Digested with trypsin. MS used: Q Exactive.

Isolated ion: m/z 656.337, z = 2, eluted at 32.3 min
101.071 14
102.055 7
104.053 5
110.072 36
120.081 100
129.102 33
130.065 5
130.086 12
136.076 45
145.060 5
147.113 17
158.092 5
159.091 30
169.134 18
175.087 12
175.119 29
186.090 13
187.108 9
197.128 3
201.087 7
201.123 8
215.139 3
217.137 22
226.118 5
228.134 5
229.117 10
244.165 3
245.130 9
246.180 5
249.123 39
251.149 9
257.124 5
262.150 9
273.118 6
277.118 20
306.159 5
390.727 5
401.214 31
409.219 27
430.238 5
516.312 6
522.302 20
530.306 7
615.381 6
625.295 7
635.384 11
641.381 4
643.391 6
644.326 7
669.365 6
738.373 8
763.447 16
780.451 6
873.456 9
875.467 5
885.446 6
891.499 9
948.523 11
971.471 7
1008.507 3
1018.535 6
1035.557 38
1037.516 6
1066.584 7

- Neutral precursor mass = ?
  That works out to 1310.659 Da: (m/z − 1.00728) × 2.

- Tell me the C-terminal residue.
  R (arginine).

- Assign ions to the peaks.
  - imm(Q), 101.071
- imm(E), 102.055
- imm(F), 120.081
- int. SG, 145.060
- y1-NH3+, 158.092
- y1+, 175.119
- a2+, 249.123
- int. QQ, 257.124
- y2+, 262.150
- int. SGQ, 273.118
- b2+, 277.118
- y3+, 409.219
- y4+, 522.302
- y5+, 635.384
- y6+, 763.447
- b8-H2O+, 885.446
- y7+, 891.499
- y8+, 948.523
- y9-NH3+, 1018.535
- y9+, 1035.557

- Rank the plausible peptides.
  FESGQQLIFSR
Match confidence: confident
Other possibilities: nothing close

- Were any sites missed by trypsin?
  It has none.

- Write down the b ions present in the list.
  b2.

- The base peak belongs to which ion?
  The peak at m/z 120.081 belongs to imm(F), i.e. the immonium ion of phenylalanine.

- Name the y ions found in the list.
  y1, y2, y3, y4, y5, y6, y7, y8 and y9.